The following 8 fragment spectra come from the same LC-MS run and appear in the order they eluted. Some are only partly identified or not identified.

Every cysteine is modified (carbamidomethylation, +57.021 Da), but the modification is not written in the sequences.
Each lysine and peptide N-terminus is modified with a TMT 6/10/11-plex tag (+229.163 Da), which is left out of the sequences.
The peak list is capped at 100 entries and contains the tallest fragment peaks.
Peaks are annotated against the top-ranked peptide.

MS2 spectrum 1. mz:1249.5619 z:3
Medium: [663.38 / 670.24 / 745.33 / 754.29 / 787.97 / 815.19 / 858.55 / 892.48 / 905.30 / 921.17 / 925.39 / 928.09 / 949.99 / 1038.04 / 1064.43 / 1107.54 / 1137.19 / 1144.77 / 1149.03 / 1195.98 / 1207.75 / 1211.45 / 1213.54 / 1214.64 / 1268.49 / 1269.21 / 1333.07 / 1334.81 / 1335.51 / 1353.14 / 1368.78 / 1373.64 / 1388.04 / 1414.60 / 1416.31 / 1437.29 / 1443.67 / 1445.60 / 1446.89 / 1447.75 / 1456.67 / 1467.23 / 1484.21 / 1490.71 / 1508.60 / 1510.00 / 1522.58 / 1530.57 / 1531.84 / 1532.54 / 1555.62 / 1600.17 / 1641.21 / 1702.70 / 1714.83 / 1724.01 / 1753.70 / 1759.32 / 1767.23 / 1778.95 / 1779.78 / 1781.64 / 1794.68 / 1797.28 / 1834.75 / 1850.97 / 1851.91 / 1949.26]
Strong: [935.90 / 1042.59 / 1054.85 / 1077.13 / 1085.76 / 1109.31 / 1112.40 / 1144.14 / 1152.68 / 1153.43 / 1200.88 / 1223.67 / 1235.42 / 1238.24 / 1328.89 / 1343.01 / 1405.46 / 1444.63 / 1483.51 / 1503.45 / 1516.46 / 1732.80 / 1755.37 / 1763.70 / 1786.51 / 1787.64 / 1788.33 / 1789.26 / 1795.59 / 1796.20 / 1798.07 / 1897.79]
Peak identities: 745.33 is y8 | 925.39 is y20(2+) | 1109.31 is y23(2+) | 1152.68 is y24(2+) | 1483.51 is y31(2+) | 1702.70 is y35(2+) | 1213.54 is b11 | 1443.67 is b13 | 892.48 is b16(2+) | 1897.79 is b17 | 1149.03 is b22(2+) | 1343.01 is b25(2+) | 1414.60 is b27(2+) | 670.24 is y7-H2O | 1490.71 is y16-NH3 | 1530.57 is b14 or b30(2+) | 1214.64 is b11 13C
Leading candidate: GGSTSYGTGSETESPRNPSSAGSWNSGSSGPGSTGNR
Confidence: 90%
Runners-up: nothing close
Theoretical neutral mass: 3745.6639 Da
Error: -0.0 ppm
Backbone bonds with an ion: 11 of 36
Stretches of unproven order: G1-G2, S3-Y6, G7-E11, T12-E13, P15-R16, P18-G22, S23-N25, S26-G27, G30-R37

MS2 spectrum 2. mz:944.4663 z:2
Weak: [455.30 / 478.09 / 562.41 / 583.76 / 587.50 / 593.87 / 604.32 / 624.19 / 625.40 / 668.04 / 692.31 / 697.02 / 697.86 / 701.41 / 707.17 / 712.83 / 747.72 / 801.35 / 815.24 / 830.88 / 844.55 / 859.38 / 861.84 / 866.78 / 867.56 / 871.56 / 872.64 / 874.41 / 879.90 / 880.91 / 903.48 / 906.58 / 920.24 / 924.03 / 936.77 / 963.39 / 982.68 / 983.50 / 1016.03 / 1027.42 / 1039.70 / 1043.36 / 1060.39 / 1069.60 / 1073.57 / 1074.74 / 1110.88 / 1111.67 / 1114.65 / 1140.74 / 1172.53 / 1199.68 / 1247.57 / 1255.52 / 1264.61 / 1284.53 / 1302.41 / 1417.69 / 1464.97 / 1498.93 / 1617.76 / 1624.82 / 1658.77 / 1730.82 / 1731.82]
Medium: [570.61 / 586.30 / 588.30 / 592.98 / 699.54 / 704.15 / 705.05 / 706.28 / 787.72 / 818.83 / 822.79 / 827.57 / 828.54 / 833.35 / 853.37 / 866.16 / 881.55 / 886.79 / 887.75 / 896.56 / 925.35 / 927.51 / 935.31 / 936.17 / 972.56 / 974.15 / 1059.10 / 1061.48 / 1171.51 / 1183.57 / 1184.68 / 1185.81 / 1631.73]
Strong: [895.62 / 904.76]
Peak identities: 478.09 is y3 | 704.15 is y5 | 1061.48 is y6 | 586.30 is b3 | 1184.68 is b6 | 592.98 is b6(2+) | 1043.36 is y6-H2O | 1171.51 is y7-H2O | 1284.53 is y8-H2O | 827.57 is b5 or b9(2+) | 935.31 is parent-H2O(2+) | 1185.81 is b6 13C
Leading candidate: NQNIQKPEY[+79.9663]SE
Confidence: 80%
Runners-up: NQNIQKPEYS[+79.9663]E (prob. 10%)

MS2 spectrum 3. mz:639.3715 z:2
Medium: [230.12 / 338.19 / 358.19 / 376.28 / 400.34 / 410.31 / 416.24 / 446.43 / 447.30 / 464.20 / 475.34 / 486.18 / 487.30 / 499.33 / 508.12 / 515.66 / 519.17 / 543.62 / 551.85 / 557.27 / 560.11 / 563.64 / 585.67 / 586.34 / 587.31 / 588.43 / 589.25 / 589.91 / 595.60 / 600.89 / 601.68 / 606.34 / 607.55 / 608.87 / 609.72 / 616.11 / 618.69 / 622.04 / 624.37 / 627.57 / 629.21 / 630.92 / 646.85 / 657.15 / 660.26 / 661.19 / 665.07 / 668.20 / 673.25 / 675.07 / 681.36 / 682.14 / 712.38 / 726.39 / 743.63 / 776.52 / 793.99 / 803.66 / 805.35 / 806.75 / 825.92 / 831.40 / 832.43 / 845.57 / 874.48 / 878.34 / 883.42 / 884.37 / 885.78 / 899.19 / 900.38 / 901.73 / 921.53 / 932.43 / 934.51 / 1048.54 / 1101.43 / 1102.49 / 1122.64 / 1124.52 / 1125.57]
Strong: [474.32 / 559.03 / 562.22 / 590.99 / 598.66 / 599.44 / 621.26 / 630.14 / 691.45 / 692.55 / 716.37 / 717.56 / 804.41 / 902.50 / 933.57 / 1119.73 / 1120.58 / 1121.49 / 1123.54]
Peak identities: 376.28 is y1 | 475.34 is y2 | 691.45 is y4 | 804.41 is y5 | 933.57 is y6 | 474.32 is b2 | 587.31 is b3 | 716.37 is b4 | 902.50 is b6 | 884.37 is b6-H2O | 630.14 is parent-H2O(2+) | 805.35 is y5 13C | 934.51 is y6 13C
Leading candidate: DEIESVK
Confidence: 99%
Runners-up: nothing close
Theoretical neutral mass: 1276.7280 Da
Error: +0.3 ppm
Backbone bonds with an ion: 6 of 6
Stretches of unproven order: none

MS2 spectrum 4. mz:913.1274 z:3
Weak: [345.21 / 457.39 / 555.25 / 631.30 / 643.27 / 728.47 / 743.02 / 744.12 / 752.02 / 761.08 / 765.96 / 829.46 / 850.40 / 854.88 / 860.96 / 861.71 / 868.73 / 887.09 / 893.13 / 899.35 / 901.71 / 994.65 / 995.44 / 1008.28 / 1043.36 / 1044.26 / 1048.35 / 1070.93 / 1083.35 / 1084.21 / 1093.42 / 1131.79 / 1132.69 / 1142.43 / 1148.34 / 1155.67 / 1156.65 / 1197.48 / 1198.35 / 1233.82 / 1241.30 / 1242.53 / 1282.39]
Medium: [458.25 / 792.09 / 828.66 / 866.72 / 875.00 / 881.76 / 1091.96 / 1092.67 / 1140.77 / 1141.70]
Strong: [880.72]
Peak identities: 792.09 is y13(2+) | 1043.36 is y18(2+) | 728.47 is y19(3+) | 1140.77 is y20(2+) | 345.21 is b1 | 458.25 is b2 | 1155.67 is b9 | 1048.35 is b17(2+) | 860.96 is b13-H2O(2+) | 1091.96 is y19(2+) or b18(2+) | 1156.65 is b9 13C
Leading candidate: DLPPPPPPDRPY[+79.9663]SVGAESRPQR
Confidence: 75%
Runners-up: DLPPPPPPDRPYS[+79.9663]VGAESRPQR (prob. 10%); something else (prob. 15%)

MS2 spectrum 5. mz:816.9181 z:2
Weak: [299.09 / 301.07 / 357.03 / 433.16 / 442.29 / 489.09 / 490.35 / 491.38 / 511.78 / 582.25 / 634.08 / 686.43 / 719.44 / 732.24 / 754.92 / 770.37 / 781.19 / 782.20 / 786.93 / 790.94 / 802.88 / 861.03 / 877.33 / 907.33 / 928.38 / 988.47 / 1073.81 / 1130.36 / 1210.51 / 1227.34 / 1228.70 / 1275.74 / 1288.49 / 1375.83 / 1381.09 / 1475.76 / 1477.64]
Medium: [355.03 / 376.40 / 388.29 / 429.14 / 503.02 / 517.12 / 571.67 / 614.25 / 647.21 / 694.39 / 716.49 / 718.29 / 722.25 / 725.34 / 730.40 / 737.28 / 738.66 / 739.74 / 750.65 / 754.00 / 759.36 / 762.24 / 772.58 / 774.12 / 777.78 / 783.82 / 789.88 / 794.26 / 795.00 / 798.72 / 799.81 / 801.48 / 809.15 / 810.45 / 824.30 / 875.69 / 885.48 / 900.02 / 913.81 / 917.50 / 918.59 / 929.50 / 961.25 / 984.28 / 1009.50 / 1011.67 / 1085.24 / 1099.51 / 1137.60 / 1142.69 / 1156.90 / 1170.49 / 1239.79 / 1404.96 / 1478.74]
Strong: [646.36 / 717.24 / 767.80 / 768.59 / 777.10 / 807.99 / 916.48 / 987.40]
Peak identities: 916.48 is y5 | 987.40 is y6 | 388.29 is b2 | 517.12 is b3 | 646.36 is b4 | 717.24 is b5 | 1170.49 is b8 | 1099.51 is y7-NH3 | 489.09 is a3 | 807.99 is parent-H2O(2+) | 647.21 is b4 13C | 718.29 is b5 13C | 917.50 is y5 13C | 988.47 is y6 13C
Leading candidate: SAEEAPLY[+79.9663]SK
Confidence: 95%
Runners-up: nothing close
Theoretical neutral mass: 1631.8213 Da
Error: +0.2 ppm
Backbone bonds with an ion: 5 of 9
Stretches of unproven order: S1-A2, P6-Y8, S9-K10

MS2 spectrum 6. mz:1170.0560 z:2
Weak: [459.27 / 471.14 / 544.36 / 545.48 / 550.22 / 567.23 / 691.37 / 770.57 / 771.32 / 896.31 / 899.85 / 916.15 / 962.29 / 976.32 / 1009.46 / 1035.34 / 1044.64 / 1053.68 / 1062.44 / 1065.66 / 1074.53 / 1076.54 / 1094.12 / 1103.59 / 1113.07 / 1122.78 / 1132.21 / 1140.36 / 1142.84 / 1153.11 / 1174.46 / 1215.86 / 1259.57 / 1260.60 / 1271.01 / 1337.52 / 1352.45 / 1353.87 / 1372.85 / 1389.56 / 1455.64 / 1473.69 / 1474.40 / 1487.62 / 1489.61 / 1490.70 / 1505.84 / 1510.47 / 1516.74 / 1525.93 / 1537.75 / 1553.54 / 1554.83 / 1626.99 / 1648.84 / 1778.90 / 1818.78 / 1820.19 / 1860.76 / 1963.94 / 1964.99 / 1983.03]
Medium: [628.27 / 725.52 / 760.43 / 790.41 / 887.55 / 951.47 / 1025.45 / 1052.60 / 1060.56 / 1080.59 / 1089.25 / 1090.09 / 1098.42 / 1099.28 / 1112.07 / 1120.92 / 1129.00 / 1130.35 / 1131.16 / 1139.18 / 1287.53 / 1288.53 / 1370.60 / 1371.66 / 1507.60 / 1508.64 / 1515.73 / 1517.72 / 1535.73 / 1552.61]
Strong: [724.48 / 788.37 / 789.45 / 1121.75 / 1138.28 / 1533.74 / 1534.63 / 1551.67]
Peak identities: 691.37 is y4 | 788.37 is y5 | 951.47 is y6 | 1052.60 is y7 | 544.36 is b3 | 760.43 is b5 | 1060.56 is b7 | 1174.46 is b8 | 1287.53 is b9 | 1551.67 is b11 | 1648.84 is b12 | 1963.94 is b15 | 1370.60 is b10-H2O | 1371.66 is b10-NH3 | 1534.63 is b11-NH3 | 1259.57 is a9 | 789.45 is y5 13C | 1053.68 is y7 13C | 1288.53 is b9 13C | 1372.85 is b10-NH3 13C | 1535.73 is b11-NH3 13C | 1552.61 is b11 13C | 1964.99 is b15 13C
Leading candidate: GQESEY[+79.9663]GNITYPPAM[+15.9949]K
Confidence: 98%
Runners-up: nothing close
Theoretical neutral mass: 2338.0958 Da
Error: +0.7 ppm
Backbone bonds with an ion: 9 of 15
Stretches of unproven order: G1-E3, S4-E5, Y6-G7, P13-M15

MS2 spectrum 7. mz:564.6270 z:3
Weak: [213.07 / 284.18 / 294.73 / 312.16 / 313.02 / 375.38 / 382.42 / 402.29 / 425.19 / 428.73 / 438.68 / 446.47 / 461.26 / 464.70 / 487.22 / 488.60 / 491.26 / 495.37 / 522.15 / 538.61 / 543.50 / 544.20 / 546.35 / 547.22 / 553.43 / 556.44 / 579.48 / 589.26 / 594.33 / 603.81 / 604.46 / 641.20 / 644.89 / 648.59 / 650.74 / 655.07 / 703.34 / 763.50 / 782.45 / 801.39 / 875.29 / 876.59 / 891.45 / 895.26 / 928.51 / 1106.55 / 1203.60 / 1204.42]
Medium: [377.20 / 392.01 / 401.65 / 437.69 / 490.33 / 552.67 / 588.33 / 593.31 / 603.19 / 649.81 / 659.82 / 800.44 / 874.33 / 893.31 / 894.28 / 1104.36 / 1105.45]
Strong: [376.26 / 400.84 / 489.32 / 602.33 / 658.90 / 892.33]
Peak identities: 376.26 is y1 | 489.32 is y2 | 588.33 is y3 | 703.34 is y4 | 800.44 is y5 | 400.84 is y5(2+) | 522.15 is y6(2+) | 892.33 is b6 | 1104.36 is b8 | 552.67 is b8(2+) | 1203.60 is b9 | 602.33 is b9(2+) | 658.90 is b10(2+) | 874.33 is b6-H2O | 437.69 is b6-H2O(2+) | 593.31 is b9-H2O(2+) | 649.81 is b10-H2O(2+) | 377.20 is y1 13C | 490.33 is y2 13C | 589.26 is y3 13C | 801.39 is y5 13C | 875.29 is b6-H2O 13C | 893.31 is b6 13C | 1105.45 is b8 13C
Leading candidate: SSGTSY[+79.9663]PDVLK
Confidence: 95%
Runners-up: nothing close
Theoretical neutral mass: 1690.8585 Da
Error: +0.4 ppm
Backbone bonds with an ion: 6 of 10
Stretches of unproven order: S1-S5

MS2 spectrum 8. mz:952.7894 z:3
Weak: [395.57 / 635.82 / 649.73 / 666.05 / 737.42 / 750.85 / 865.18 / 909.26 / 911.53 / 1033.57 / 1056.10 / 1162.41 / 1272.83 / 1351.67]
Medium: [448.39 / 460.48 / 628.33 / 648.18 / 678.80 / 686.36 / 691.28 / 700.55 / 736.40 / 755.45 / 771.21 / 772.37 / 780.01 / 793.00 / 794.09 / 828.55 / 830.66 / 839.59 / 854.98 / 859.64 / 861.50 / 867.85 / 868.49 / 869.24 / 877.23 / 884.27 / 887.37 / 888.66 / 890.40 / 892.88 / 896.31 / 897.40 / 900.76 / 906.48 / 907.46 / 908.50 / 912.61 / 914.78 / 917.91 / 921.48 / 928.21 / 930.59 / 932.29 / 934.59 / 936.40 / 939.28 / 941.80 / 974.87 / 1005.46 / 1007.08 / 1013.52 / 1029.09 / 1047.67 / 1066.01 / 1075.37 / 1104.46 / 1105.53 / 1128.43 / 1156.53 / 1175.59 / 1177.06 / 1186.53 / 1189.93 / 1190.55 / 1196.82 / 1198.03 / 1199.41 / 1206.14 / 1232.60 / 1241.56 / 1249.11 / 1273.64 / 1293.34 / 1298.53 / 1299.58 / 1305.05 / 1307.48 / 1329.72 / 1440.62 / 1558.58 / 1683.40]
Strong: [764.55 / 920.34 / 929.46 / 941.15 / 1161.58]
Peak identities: 890.40 is y5 | 1175.59 is y8 | 1329.72 is y10 | 780.01 is y12(2+) | 877.23 is y14(2+) | 1199.41 is y20(2+) | 906.48 is b6 | 1005.46 is b7 | 1104.46 is b8 | 1161.58 is b9 | 1298.53 is b10 | 700.55 is b11(2+) | 764.55 is b12(2+) | 793.00 is b13(2+) | 929.46 is y6-H2O | 839.59 is y13-H2O(2+) | 755.45 is b12-H2O(2+) | 907.46 is b6 13C | 930.59 is y6-H2O 13C | 1162.41 is b9 13C
Leading candidate: DDGMEEVVGHTQGPLDGSLY[+79.9663]AK
Confidence: 75%
Runners-up: DDGMEEVVGHTQGPLDGS[+79.9663]LYAK (prob. 20%)

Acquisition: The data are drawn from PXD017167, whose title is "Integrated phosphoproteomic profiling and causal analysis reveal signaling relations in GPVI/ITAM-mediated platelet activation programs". In terms of species, the sample is from Homo sapiens. The sample: material: washed platelets; clinical group: healthy; extract: phosphotyrosine immunoaffinity enriched peptides. Protein digestion was performed with trypsin. Data were collected with CID fragmentation on Orbitrap Fusion ETD. Low-resolution MS/MS; allow 0.5 m/z on fragment masses.